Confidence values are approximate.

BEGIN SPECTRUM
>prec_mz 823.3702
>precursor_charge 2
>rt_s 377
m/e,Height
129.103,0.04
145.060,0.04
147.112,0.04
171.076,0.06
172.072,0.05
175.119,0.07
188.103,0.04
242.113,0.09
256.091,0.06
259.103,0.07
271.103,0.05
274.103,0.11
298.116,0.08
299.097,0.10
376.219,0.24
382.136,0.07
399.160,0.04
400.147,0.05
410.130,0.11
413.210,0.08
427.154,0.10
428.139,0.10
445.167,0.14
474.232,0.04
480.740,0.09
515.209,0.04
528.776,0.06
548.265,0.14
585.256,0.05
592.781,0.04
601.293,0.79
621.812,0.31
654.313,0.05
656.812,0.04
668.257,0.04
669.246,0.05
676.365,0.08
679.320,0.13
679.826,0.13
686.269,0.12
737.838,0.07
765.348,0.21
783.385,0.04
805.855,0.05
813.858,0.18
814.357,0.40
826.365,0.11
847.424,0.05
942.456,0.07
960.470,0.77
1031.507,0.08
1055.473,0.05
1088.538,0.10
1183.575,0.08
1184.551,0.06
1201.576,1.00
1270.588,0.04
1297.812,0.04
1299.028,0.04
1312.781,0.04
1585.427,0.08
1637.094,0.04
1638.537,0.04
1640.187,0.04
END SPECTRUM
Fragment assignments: y1 147.112, y4 376.219, y6 548.265, y7 676.365, y9 847.424, y10 960.470, y10^2+ 480.740, y11 1031.507, y12 1088.538, y13 1201.576, y13^2+ 601.293, y16^2+ 737.838, b2 172.072, b3 259.103, b5 445.167, b8 686.269, y1-18 129.103, y10-18 942.456, y13-18 1183.575, y13-17 1184.551, y13-17^2+ 592.781, y14-18^2+ 656.812, b4-18 298.116, b4-17 299.097, b5-18 427.154, b5-17 428.139, b8-18 668.257, b8-17 669.246, int(SG) 145.060, int(P[Oxidation]G) 171.076, int(P[Oxidation]GA) 242.113, int(SGE-18) 256.091, int(SGE) 274.103
Candidate: GNSGEP[Oxidation]GAP[Oxidation]GNKGDTGAK
Conf.: 90%
Precursor error: -4.9 ppm; Bond coverage: 11 of 17; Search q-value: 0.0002; Precursor neutral mass: 1644.726 Da

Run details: Protease: trypsin. Which instrument? LTQ Orbitrap Velos.